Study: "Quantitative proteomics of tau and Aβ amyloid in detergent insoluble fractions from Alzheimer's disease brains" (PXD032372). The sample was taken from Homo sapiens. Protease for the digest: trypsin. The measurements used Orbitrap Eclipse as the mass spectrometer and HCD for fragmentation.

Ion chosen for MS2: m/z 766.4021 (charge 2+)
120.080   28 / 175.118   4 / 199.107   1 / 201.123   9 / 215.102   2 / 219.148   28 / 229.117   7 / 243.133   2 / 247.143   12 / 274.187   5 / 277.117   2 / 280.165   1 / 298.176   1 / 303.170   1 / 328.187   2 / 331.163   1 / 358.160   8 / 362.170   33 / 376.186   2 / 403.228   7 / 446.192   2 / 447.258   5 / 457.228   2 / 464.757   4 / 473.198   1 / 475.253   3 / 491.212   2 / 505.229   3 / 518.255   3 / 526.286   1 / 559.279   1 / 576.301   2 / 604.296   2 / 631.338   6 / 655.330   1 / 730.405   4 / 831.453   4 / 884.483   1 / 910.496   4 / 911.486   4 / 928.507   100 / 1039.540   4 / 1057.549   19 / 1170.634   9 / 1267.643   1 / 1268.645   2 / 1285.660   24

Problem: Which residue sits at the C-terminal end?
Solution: R = arginine.

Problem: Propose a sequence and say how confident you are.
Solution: FVDLEPTVIDEVR (99%)

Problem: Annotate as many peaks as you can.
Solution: [(928.507, "y8"), (362.170, "b3"), (120.080, "imm(F)"), (219.148, "a2"), (1285.660, "y11"), (1057.549, "y9"), (247.143, "b2"), (201.123, "internal-TV"), (1170.634, "y10"), (358.160, "internal-DLE"), (229.117, "internal-DL"), (403.228, "y3"), (631.338, "y5"), (274.187, "y2"), (447.258, "a4"), (910.496, "y8-H2O"), (831.453, "y7"), (464.757, "y8++"), (175.118, "y1"), (1039.540, "y9-H2O"), (911.486, "y8-NH3"), (730.405, "y6"), (518.255, "y4"), (475.253, "b4"), (243.133, "internal-LE"), (328.187, "internal-VDL"), (604.296, "b5"), (215.102, "internal-VD"), (457.228, "internal-VDLE"), (576.301, "a5"), (280.165, "internal-PTV-H2O"), (655.330, "internal-PTVIDE"), (1267.643, "y11-H2O"), (298.176, "internal-PTV"), (526.286, "internal-PTVID"), (199.107, "internal-PT")]

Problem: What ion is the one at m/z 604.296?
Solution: m/z 604.296 is identified as b5, representing the first 5 residues (FVDLE), charge 1+.

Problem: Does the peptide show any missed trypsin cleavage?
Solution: None present.